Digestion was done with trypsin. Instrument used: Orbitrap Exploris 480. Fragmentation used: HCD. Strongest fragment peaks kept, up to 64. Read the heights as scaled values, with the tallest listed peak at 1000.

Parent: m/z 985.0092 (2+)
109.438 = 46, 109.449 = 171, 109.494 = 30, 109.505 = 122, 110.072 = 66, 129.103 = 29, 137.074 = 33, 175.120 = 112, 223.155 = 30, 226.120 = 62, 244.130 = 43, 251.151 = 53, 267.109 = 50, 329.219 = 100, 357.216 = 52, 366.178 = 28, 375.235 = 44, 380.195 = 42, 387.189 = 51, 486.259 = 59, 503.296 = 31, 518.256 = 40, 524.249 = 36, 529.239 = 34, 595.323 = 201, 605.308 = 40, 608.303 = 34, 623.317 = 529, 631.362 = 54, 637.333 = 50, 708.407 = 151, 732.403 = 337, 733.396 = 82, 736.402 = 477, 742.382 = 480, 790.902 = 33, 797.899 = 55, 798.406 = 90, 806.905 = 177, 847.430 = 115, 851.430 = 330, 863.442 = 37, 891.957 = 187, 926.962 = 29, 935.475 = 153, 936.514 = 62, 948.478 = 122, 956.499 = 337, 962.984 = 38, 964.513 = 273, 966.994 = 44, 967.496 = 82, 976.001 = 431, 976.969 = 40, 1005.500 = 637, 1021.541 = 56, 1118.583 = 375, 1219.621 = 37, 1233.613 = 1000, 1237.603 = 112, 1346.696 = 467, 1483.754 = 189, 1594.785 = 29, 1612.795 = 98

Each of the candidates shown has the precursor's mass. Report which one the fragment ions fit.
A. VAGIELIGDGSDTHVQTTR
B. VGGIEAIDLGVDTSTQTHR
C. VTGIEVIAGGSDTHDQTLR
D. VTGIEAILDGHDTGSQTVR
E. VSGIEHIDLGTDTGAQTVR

Selected: E, VSGIEHIDLGTDTGAQTVR. Ion types: b and y; matched: 3 for A, 2 for B, 2 for C, 6 for D and 28 for E.

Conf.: 99%
Interpreted peaks: y1+ at 175.120; y3+ at 375.235; y4+ at 503.296; y7+ at 732.403; y8+ at 847.430; y9+ at 948.478; y10+ at 1005.500; y11+ at 1118.583; y12+ at 1233.613; y13+ at 1346.696; y14+ at 1483.754; y14++ at 742.382; y15+ at 1612.795; y15++ at 806.905; y16++ at 863.442; y17++ at 891.957; y18++ at 935.475; b3+ at 244.130; b4+ at 357.216; b5+ at 486.259; b6+ at 623.317; b7+ at 736.402; b8+ at 851.430; b9+ at 964.513; b10+ at 1021.541; b12+ at 1237.603; b16+ at 1594.785; b16++ at 797.899; y12-H2O++ at 608.303; y18-NH3++ at 926.962; b3-H2O+ at 226.120; b6-H2O+ at 605.308; a4+ at 329.219; a6+ at 595.323; a7+ at 708.407; a9+ at 936.514; prec-H2O++ at 976.001; internal-HI-CO at 223.155; internal-HI at 251.151; internal-EH at 267.109; internal-HID at 366.178; internal-IEH at 380.195; internal-SGIE at 387.189; immonium H at 110.072; b16++ isotope at 798.406